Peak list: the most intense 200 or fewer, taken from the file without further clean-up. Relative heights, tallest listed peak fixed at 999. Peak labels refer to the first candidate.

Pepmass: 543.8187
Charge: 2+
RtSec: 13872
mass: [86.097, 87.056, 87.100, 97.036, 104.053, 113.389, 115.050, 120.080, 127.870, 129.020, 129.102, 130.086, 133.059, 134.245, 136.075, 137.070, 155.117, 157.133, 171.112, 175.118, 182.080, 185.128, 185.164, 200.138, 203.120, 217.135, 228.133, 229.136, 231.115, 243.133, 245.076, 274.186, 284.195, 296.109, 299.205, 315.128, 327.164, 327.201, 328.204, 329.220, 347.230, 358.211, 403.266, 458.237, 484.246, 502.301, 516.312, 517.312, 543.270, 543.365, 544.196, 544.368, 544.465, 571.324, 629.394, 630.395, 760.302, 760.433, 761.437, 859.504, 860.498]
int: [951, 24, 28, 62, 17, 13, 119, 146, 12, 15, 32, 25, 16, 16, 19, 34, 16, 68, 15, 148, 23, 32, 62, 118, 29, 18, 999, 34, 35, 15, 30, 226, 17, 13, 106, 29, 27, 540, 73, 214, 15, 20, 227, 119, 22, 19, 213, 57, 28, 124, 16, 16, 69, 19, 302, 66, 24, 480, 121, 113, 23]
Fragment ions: 175.118 y1 +R; 274.186 y2 +V; 516.312 y4 +LE; 629.394 y5 +L; 760.433 y6 +M; 859.504 y7 +V; 115.050 b1 +[+43.0058]-A; 228.133 b2 +L; 327.201 b3 +V; 458.237 b4 +M; 571.324 b5 +L; 87.056 a1; 200.138 a2; 299.205 a3; 203.120 VM-CO internal; 231.115 VM internal; 243.133 LE internal; 86.097 L/I immonium; 104.053 M immonium; 87.100 L/I immonium isotope; 229.136 b2 isotope; 328.204 b3 isotope; 517.312 y4 isotope; 630.395 y5 isotope; 761.437 y6 isotope
What it could be:
1. [+43.0058]-ALVMLLEVR, almost certain
Modified residues: carbamylation on the N-terminus | Molecular formula: C48H87N13O13S | Calculated monoisotopic mass: 1085.6267 Da | Explained intensity: 76% | Bonds covered: 7 of 8 | Order not fixed by the main ion series: L6-E7

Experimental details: The sample analysed here came from Homo sapiens. Conditions of this sample: material: glioblastoma cell line cells. The peptide ions were fragmented by HCD.